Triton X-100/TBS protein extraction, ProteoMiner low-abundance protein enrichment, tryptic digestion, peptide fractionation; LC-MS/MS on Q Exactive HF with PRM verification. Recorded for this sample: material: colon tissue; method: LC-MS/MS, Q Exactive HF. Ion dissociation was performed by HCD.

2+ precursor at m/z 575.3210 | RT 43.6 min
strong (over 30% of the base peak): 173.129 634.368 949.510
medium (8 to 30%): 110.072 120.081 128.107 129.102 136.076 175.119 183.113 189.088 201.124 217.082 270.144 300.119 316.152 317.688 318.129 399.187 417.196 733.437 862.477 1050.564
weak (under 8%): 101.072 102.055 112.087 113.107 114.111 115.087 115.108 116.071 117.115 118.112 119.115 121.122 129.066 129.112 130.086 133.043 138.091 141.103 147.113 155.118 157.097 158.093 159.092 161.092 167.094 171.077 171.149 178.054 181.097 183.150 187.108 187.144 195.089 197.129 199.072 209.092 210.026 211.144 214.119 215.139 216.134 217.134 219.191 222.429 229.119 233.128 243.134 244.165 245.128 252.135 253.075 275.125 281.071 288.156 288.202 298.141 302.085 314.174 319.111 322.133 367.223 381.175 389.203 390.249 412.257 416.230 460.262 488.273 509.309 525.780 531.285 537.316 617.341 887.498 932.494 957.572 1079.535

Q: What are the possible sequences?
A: VTSEVPFSKR
Probability: 90%

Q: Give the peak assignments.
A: 634.368 y5, 949.510 y8, 173.129 a2, 201.124 b2, 175.119 y1, 217.082 internal SE, 733.437 y6, 417.196 b4, 120.081 immonium F, 183.113 b2-H2O, 318.129 internal TSE, 270.144 b3-H2O, 300.119 internal TSE-H2O, 1050.564 y9, 862.477 y7, 399.187 b4-H2O, 316.152 internal SEV, 317.688 y5²⁺, 189.088 internal TS, 617.341 y5-NH3, 102.055 immonium E, 171.077 internal TS-H2O, 197.129 internal VP, 389.203 a4, 199.072 internal SE-H2O, 537.316 y4, 298.141 internal SEV-H2O, 216.134 internal SK, 525.780 y9²⁺, 367.223 y6²⁺, 158.093 y1-NH3, 390.249 y3, 932.494 y8-NH3, 245.128 internal PF, 217.134 internal PF-CO, 288.156 b3, 161.092 internal TS-CO, 229.119 internal EV, 112.087 immonium R-NH3, 129.112 immonium R

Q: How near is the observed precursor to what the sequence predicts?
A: We calculate m/z 575.3168, so the error is +7.4 ppm.